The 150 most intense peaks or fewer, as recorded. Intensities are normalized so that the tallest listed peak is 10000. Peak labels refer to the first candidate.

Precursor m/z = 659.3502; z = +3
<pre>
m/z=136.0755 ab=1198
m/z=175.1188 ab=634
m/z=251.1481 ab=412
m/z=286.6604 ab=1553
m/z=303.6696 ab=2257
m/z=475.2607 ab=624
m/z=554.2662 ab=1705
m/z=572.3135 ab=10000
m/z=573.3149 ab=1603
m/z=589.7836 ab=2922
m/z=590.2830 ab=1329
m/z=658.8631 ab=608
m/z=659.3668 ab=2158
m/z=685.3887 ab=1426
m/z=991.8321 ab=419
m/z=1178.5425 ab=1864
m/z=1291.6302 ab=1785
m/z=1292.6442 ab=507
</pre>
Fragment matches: 175.1188 -> y1 | 251.1481 -> b2 | 286.6604 -> y5^2 | 475.2607 -> y4 | 554.2662 -> b10^2 | 572.3135 -> y5 | 573.3149 -> y5 isotope | 589.7836 -> b11^2 | 590.2830 -> b11^2 isotope | 685.3887 -> y6 | 1178.5425 -> b11 | 1291.6302 -> b12 | 1292.6442 -> b12 isotope
Candidate: LHFLHATGDDALIPTAQR
Chance of being right: 0.90
Could also be: nothing close
Theoretical neutral mass: 1975.0276 Da
Cleavages seen: 7 of 17
Precursor neutral mass: 1975.029 Da

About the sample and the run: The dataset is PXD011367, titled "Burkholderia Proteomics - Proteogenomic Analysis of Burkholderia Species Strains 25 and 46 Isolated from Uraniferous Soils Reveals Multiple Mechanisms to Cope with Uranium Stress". The origin of the sample is Burkholderia sp. H5.7(2011). Recorded for this sample: strain: SRS-46; genome: SAMN08567954; material: cells; treatment: untreated (no uranium); dose: 0 µM uranium; time: 1 day; medium: 4 M medium with 0.04% yeast extract. For digestion, trypsin was used. Data were collected on Q Exactive.